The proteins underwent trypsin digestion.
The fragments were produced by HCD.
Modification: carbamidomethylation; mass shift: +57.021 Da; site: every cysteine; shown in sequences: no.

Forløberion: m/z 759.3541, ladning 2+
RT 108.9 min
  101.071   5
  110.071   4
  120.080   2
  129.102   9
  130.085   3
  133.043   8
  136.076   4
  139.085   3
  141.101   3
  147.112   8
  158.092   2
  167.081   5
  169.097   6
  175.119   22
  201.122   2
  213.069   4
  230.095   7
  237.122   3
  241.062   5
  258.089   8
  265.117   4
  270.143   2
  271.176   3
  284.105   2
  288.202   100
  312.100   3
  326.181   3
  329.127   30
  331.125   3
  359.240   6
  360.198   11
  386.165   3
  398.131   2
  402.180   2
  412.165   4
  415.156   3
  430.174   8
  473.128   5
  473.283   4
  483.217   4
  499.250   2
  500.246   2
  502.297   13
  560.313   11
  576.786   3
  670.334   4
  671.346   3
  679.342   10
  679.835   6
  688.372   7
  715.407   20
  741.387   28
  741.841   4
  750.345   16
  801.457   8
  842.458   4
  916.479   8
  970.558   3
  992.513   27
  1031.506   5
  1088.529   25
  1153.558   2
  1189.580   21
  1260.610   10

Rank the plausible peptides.
- CPATGDDLQSLGQR (99%)

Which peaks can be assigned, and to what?
175.119 = y1+ +R, 360.198 = y3+ +GQ, 473.283 = y4+ +L, 560.313 = y5+ +S, 688.372 = y6+ +Q, 801.457 = y7+ +L, 916.479 = y8+ +D, 1031.506 = y9+ +D, 1088.529 = y10+ +G, 1189.580 = y11+ +T, 1260.610 = y12+ +A, 679.342 = y13++ +P, 258.089 = b2+ +CP, 329.127 = b3+ +A, 430.174 = b4+ +T, 158.092 = y1-NH3+, 671.346 = y6-NH3+, 670.334 = y13-H2O++, 412.165 = b4-H2O+, 133.043 = a1+, 230.095 = a2+, 402.180 = a4+, 750.345 = precursor-H2O++, 141.101 = internal PA-CO, 169.097 = internal PA, 201.122 = internal SL, 270.143 = internal PAT, 101.071 = imm. Q

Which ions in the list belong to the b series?
b2, b3 and b4.

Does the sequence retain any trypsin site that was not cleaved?
No missed cleavages.

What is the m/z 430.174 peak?
Peak at m/z 430.174, assigned b4+: the first 4 residues (CPAT), charge 1+.

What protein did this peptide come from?
NHS-like protein 2 (NHSL2, Q5HYW2), residues 1045 to 1058.